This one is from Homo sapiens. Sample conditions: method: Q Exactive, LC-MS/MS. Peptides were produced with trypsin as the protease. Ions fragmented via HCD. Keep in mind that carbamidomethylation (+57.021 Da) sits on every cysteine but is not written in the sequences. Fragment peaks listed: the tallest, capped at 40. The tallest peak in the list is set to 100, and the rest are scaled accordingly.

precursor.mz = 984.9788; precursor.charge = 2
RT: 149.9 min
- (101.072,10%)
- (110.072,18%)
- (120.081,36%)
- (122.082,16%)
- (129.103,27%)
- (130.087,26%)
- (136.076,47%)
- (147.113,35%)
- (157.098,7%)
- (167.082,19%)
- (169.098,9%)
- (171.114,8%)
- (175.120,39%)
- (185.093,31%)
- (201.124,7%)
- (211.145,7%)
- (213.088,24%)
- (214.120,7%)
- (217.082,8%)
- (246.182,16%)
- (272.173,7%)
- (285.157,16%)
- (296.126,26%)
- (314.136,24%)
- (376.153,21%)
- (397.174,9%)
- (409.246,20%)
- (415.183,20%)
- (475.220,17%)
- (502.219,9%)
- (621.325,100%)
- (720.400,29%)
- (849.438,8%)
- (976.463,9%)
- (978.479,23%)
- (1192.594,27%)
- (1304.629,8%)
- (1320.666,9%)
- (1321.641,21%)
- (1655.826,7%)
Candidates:
  PSETSFQTLEEVPDYVK, very strong, 99%
Intensity explained: 76%
Bonds covered: 12 of 16
From protein: Alkylglycerol monooxygenase (AGMO, Q6ZNB7)
Neutral mass: 1967.943 Da
Labelled peaks: immonium Q at 101.072 | immonium F at 120.081 | y1-H2O at 129.103 | y1-NH3 at 130.087 | immonium Y at 136.076 | y1 at 147.113 | a2 at 157.098 | b2-H2O at 167.082 | b2 at 185.093 | int PD at 213.088 | int SE at 217.082 | y2 at 246.182 | b3-H2O at 296.126 | b3 at 314.136 | int PDY at 376.153 | b4-H2O at 397.174 | y3 at 409.246 | b4 at 415.183 | int VPDY at 475.220 | b5 at 502.219 | y5 at 621.325 | y6 at 720.400 | y7 at 849.438 | precursor-NH3 2+ at 976.463 | y8 at 978.479 | y11 at 1320.666 | y14 at 1655.826